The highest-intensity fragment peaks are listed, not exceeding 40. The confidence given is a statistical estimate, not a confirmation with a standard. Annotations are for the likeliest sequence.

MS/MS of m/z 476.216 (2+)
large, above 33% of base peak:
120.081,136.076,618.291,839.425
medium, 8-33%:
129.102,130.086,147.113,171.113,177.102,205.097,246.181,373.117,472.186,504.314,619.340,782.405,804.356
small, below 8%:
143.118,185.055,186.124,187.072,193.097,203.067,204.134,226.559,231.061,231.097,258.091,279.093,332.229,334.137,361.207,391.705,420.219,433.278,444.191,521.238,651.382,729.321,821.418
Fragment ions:
ion	m/z
F immonium	120.08
y5	618.29
y1-H2O	129.10
b2	205.10
y7	804.36
internal-PC(cam)D	373.12
y1	147.11
a2	177.10
y2	246.18
y1-NH3	130.09
internal-PC(cam)DV	472.19
y3	361.21
internal-GE	187.07
y4	521.24
b3	334.14
internal-PC(cam)	258.09
y6-H2O	729.32
Rank 1: FGEPC(cam)DVK
Match confidence: 99%
Mods: carbamidomethylation on C5
Molecular formula: C41H62N10O14S
Calculated monoisotopic mass: 950.4168 Da
Intensity explained: 55%
Bonds covered: 7 of 7
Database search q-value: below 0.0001
Protein: AICAR transformylase/IMP cyclohydrolase PurH (Ferpe_1967, H9UES2)
Protein positions: 189-196
Precursor neutral mass: 950.417 Da
Peptide ends: one end was not made by the enzyme

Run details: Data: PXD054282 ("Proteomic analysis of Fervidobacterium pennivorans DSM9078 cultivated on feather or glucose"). Taxonomy: Fervidobacterium pennivorans DSM 9078. Sample details: strain: DSM 9078; genome: CP003260. Proteins were subjected to digestion with trypsin. What were the spectra measured on? Orbitrap Exploris 480.